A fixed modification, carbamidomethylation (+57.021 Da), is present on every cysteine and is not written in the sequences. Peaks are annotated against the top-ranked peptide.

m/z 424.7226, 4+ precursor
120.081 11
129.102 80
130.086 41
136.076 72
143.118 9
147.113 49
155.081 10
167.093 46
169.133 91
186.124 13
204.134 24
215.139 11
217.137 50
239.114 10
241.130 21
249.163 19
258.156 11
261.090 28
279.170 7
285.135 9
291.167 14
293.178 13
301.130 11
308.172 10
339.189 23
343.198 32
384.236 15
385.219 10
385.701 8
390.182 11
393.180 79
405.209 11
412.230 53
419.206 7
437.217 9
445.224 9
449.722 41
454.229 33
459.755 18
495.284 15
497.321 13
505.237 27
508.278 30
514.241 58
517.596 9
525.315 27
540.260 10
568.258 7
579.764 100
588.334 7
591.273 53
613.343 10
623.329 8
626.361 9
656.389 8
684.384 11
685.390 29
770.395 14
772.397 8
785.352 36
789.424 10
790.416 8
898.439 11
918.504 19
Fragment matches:
Imm-F 120.081
y1-H2O 129.102
y1-NH3 130.086
Imm-Y 136.076
y1 147.113
b2-NH3 241.130
b2 258.156
a4 384.236
y3 385.219
y6^2+ 385.701
b4 412.230
y7-H2O^2+ 445.224
y7^2+ 454.229
a5 497.321
b5 525.315
y5 623.329
b6 626.361
y6 770.395
b7-NH3 772.397
b7 789.424
Likeliest peptide: TRPGLTYHFTHTHK
Confidence: near certain, 99%
Mods: none
Chemical formula: C77H114N24O20
Calculated monoisotopic mass: 1694.8641 Da
Error: -1.7 ppm
Backbone bonds with an ion: 9 of 13
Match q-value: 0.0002

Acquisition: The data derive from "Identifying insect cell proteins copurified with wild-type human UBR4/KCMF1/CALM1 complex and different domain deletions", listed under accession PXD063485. The sample under study is from Trichoplusia ni. Human UBR4/KCMF1/CALM1 E4 ubiquitin ligase complexes (wild type and deletions of the KCMF1 ZZ-DZB domain, the UBR4 BS2 domain or the UBR4 UBL domain) were purified from insect cells. LC-MS identified insect proteins that copurify with the complexes, looking for proteins lost on domain deletion. Digests with three proteases were used to map the native N-termini of the copurified proteins. Each run is a combined search result covering several complex variants. The sample: strain: High Five cells; material: purified recombinant human UBR4/KCMF1/CALM1 complex with copurified insect proteins; extract: HisTrap affinity and size-exclusion purification. The enzyme used for digestion was trypsin. Instrument and fragmentation method: Orbitrap Exploris 480, HCD.